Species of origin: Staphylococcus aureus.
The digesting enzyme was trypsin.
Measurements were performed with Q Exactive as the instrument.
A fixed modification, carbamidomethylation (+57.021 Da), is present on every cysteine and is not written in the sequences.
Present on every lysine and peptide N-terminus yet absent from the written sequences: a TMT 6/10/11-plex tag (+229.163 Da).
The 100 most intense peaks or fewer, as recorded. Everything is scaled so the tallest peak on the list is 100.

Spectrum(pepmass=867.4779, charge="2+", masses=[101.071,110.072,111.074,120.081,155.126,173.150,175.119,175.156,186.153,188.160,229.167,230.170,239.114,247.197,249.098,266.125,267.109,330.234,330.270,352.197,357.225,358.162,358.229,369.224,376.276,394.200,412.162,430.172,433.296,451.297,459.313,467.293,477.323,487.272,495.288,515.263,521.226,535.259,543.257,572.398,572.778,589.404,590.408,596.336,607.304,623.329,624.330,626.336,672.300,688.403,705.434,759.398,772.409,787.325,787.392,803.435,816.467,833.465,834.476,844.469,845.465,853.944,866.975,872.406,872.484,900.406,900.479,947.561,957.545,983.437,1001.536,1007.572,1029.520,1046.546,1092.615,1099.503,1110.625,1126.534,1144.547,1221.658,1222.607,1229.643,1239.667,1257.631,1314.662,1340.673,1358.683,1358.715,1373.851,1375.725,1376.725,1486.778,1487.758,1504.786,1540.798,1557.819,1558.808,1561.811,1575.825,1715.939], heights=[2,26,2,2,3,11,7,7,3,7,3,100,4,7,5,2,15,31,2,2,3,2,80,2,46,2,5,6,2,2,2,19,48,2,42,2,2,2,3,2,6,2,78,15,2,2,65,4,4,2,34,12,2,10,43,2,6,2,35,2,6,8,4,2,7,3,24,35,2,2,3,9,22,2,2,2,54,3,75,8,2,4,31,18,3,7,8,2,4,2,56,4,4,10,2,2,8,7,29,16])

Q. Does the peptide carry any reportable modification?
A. No modifications to list.

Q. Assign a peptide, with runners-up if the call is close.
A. {"QHEYLEDITK": "almost certain, 99%"}

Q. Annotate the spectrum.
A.
230.170 → tag ion
358.229 → b1
590.408 → y3
1144.547 → b7
624.330 → b3
1376.725 → y9
1110.625 → y7
477.323 → y2
376.276 → y1
787.392 → b4
495.288 → b2
834.476 → y5
947.561 → y6
705.434 → y4
330.234 → a1
1239.667 → y8
110.072 → Imm-H
900.479 → b5
1029.520 → b6
467.293 → a2
1257.631 → b8
596.336 → a3
267.109 → int HE
759.398 → a4
1358.683 → b9
1221.658 → y8-H2O
872.484 → a5
1340.673 → b9-H2O
572.778 → b7^2+
430.172 → int HEY
816.467 → y5-H2O
249.098 → int HE-H2O
412.162 → int HEY-H2O
1229.643 → a8
239.114 → int HE-CO
543.257 → int HEYL
1126.534 → b7-H2O
515.263 → b6^2+
607.304 → b3-NH3
1092.615 → y7-H2O
358.162 → int LED
521.226 → int YLED
459.313 → y2-H2O
1358.715 → y9-H2O
111.074 → Imm-H M+1
101.071 → Imm-Q
572.398 → y3-H2O
688.403 → y4-NH3